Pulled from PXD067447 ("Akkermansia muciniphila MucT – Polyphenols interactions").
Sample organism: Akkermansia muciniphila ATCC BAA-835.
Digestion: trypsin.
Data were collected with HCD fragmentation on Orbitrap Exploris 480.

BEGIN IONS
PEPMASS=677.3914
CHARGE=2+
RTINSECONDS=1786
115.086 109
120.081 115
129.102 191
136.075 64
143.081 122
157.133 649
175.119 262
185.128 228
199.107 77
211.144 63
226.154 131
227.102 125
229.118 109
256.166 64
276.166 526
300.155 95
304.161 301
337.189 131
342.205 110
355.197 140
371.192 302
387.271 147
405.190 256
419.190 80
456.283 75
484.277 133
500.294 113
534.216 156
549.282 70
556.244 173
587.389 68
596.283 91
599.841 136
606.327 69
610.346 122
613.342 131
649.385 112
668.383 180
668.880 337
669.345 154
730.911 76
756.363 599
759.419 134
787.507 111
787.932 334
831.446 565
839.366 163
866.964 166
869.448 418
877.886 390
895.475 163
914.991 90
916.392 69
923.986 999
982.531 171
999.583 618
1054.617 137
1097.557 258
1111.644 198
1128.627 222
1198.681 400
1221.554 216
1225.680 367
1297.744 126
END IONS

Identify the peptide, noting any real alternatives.
KPEPDSLLSIVR
Assignment confidence: high

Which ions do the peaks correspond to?
175.12: y_1
226.15: b_2
337.19: b_3-H2O
355.20: b_3
387.27: y_3
500.29: y_9²⁺
587.39: y_5
613.34: y_11²⁺
668.38: parent-H2O²⁺
668.88: parent-NH3²⁺
787.51: y_7
999.58: y_9
1128.63: y_10
1225.68: y_11

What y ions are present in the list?
y1, y3, y5, y7, y9, y10 and y11.